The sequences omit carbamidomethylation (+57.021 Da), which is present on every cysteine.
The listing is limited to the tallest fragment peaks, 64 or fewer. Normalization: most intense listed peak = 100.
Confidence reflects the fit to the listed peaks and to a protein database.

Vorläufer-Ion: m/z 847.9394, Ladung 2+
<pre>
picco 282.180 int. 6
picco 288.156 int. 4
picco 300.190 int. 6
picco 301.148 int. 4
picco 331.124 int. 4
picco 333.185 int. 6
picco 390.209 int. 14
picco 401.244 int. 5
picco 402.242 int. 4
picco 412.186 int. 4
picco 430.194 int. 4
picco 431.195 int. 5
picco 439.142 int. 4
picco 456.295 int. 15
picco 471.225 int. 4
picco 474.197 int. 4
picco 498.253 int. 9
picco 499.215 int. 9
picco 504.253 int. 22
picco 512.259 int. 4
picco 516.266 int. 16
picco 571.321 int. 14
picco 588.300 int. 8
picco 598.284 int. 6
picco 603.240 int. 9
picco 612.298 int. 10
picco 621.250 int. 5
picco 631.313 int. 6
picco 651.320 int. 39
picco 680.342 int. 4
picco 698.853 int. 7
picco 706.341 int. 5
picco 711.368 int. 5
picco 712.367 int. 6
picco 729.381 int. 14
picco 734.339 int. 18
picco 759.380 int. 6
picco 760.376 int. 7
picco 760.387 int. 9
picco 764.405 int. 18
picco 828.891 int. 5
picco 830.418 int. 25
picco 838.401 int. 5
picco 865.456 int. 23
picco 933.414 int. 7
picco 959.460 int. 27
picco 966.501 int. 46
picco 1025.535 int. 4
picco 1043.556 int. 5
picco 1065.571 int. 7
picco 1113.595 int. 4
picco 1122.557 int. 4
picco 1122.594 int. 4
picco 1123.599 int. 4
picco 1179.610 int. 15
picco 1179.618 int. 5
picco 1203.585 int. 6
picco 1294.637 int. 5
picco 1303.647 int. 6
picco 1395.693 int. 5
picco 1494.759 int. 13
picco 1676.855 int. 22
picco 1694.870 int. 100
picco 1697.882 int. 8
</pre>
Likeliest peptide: LSVTDGGVTTLFNGTGR [confident]
Formula: C72H119N21O26 | Bonds covered: 13 of 16 | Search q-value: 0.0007 | Protein match: Penicillin-binding protein (CCNA_02190, A0A0H3CA22) | Taxon: Caulobacter vibrioides | Observed mass: 1693.864 Da
Explained peaks: 282.180 (b3-18), 288.156 (SVT internal), 300.190 (b3), 331.124 (TDGG internal), 333.185 (y3), 390.209 (y4), 401.244 (b4), 498.253 (b5-18), 504.253 (y5), 516.266 (b5), 612.298 (b7-18), 651.320 (y6), 711.368 (b8-18), 729.381 (b8), 764.405 (y7), 830.418 (b9), 865.456 (y8), 966.501 (y9), 1065.571 (y10), 1122.594 (y11), 1123.599 (y11 M+1), 1179.610 (y12), 1294.637 (y13), 1395.693 (y14), 1494.759 (y15), 1694.870 (precursor)

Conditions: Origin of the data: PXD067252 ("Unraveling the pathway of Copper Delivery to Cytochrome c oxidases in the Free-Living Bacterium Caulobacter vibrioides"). This sample is of Caulobacter vibrioides NA1000 origin. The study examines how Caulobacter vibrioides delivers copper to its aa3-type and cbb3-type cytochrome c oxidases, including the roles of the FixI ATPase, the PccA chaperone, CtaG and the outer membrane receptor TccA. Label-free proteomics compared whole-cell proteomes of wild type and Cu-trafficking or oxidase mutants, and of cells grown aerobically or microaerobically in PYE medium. Sample details: strain: NA1000; material: whole cells. The proteins were cleaved with trypsin. The peptides were measured on timsTOF Pro.